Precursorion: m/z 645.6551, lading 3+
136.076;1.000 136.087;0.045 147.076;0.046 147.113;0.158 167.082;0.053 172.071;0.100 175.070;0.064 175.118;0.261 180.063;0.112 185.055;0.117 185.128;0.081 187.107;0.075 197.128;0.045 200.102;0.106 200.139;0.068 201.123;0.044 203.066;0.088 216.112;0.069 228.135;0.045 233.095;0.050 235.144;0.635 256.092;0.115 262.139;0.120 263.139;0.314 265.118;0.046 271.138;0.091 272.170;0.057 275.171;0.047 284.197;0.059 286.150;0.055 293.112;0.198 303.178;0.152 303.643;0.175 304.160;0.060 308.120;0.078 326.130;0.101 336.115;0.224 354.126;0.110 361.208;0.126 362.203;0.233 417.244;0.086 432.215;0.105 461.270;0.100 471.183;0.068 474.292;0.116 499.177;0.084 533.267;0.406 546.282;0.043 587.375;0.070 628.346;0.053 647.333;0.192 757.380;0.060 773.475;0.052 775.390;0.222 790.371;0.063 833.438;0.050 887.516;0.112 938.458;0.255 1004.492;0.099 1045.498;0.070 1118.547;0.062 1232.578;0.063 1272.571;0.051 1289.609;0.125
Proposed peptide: VYVGNLGNNGNK(+58.01)TELER
Estimated confidence: leaning
Other contenders: none found
What each peak is: 175.118: y1 | 304.160: y2 | 417.244: y3 | 546.282: y4 | 647.333: y5 | 833.438: y6 | 1004.492: y8 | 1118.547: y9 | 1232.578: y10 | 1289.609: y11 | 263.139: b2 | 362.203: b3 | 533.267: b5 | 286.150: y2-H2O | 1272.571: y11-NH3 | 628.346: b6-H2O | 235.144: a2 | 172.071: internal GN | 200.139: internal NL-CO | 228.135: internal NL | 271.138: internal VGN | 136.076: imm(Y)

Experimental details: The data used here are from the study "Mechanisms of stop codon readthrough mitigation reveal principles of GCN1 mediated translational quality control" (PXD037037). Species listed for the study: Caenorhabditis elegans and Homo sapiens. The digesting enzyme was trypsin. These are HCD spectra acquired on Q Exactive HF.